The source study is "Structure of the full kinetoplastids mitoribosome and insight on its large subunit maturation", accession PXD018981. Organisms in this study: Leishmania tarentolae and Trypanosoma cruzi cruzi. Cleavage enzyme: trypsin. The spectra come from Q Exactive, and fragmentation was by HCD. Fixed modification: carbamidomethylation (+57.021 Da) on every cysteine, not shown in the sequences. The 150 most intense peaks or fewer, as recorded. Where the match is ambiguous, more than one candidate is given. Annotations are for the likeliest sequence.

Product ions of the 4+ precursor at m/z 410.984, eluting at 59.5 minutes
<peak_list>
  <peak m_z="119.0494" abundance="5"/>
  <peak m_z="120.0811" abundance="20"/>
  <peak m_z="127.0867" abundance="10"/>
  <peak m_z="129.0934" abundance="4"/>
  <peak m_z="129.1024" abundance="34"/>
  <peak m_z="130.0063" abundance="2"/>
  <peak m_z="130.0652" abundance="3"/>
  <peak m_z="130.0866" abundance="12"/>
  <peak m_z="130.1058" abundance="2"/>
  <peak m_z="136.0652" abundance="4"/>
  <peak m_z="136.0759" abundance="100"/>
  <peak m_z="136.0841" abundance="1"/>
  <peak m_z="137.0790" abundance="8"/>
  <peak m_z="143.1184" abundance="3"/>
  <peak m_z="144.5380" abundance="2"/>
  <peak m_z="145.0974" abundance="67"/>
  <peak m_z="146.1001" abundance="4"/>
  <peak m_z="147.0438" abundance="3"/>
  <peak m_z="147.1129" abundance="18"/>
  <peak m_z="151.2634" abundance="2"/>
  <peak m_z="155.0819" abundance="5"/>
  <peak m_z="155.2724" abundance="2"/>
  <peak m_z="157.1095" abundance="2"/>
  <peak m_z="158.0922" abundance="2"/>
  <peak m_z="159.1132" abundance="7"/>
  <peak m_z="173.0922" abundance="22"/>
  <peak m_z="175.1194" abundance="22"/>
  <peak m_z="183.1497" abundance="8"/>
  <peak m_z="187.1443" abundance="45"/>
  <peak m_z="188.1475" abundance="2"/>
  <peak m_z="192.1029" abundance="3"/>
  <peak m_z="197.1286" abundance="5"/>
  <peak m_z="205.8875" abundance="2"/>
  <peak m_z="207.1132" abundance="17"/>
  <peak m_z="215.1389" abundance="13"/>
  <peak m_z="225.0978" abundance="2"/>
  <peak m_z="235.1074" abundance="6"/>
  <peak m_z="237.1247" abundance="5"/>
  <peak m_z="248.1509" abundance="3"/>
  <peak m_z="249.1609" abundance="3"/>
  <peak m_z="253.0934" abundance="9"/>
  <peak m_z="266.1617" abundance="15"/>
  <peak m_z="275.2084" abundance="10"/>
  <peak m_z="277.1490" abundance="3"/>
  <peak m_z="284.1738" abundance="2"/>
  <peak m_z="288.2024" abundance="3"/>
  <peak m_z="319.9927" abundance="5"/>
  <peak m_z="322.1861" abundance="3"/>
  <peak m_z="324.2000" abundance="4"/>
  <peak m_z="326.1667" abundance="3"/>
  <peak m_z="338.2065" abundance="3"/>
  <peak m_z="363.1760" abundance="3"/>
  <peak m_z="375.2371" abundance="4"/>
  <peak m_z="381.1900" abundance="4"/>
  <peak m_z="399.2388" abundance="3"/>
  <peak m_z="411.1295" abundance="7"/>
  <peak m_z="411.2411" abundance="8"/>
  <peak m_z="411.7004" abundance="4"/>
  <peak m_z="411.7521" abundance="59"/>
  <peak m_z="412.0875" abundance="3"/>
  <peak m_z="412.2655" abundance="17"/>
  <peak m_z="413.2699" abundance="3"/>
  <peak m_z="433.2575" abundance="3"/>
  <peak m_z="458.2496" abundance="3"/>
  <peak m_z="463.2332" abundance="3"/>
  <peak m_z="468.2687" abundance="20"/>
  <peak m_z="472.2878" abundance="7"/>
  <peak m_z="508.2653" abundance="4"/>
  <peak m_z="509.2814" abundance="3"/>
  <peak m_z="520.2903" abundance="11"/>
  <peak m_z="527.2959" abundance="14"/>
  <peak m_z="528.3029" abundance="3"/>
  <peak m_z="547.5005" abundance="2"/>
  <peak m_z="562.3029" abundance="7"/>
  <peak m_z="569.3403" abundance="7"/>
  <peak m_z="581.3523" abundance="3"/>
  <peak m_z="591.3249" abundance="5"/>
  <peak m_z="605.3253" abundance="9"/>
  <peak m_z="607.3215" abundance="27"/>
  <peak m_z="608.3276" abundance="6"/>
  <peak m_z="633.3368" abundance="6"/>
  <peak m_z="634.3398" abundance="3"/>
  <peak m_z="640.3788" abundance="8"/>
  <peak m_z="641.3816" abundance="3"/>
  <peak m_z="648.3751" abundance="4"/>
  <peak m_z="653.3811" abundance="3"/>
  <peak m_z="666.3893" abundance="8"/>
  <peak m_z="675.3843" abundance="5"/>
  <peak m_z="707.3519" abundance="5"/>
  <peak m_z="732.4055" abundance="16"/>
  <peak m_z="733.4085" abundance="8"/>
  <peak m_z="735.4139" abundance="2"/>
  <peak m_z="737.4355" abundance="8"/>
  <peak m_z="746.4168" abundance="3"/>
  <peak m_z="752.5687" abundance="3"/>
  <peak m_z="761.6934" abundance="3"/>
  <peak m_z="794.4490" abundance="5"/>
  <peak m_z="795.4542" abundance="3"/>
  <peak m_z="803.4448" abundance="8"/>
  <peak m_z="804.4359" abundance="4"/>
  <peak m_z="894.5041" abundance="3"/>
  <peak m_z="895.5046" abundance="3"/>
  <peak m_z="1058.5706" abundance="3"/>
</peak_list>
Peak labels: 136.08 -> imm. Y | 145.10 -> a2 | 129.10 -> y1-H2O | 173.09 -> b2 | 147.11 -> y1 | 527.30 -> y4 | 130.09 -> y1-NH3 | 275.21 -> y2 | 137.08 -> imm. Y+i | 640.38 -> y5 | 737.44 -> y6 | 562.30 -> int YLRE | 155.08 -> b2-H2O | 794.45 -> y7 | 591.32 -> int PIDHK | 146.10 -> a2+i | 381.19 -> int DHK | 433.26 -> int YLR | 641.38 -> y5+i | 653.38 -> y11²⁺ | 509.28 -> y4-H2O | 528.30 -> y4+i | 399.24 -> int LRE | 463.23 -> int PIDH | 795.45 -> y7+i
Interpretation: TAYLREIGPIDHKK
Confidence in the match: secure
PTMs: none; Chemical formula: C74H121N21O21; Cleavages seen: 8 of 13; From protein: Uncharacterized protein (LtaPh_1015100, A0A640KAA9); Location: 117-130; Measured neutral mass: 1639.907 Da